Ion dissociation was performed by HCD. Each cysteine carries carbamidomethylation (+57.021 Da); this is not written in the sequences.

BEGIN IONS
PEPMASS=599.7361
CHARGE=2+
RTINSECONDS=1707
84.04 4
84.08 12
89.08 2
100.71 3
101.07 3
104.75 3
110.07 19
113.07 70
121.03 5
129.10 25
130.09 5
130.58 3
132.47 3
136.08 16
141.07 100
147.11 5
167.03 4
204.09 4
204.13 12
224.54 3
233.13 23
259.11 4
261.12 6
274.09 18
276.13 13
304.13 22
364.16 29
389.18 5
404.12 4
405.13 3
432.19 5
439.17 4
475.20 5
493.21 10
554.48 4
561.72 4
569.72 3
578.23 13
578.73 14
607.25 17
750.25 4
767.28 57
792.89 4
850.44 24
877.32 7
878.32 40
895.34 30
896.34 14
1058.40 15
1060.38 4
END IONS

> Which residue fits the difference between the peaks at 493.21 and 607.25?
gap=114.04; residue=asparagine (N); residue mass=114.04

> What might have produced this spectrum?
(+43.01)-PYQCNECGK [0.99]

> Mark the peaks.
b1 = 141.07, a1 = 113.07, y6 = 767.28, y7-NH3 = 878.32, y7 = 895.34, y3 = 364.16, y1-H2O = 129.10, b2 = 304.13, y5 = 607.25, imm(Y) = 136.08, y8 = 1058.40, a2 = 276.13, y2 = 204.13, imm(K-NH3) = 84.08, y4 = 493.21, y7-H2O = 877.32, y1-NH3 = 130.09, y4-H2O = 475.20, y1 = 147.11, b3 = 432.19, imm(E-H2O) = 84.04, y6-NH3 = 750.25, y7-H2O++ = 439.17, internal CNE = 404.12, imm(Q) = 101.07

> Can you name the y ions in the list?
y1, y2, y3, y4, y5, y6, y7 and y8.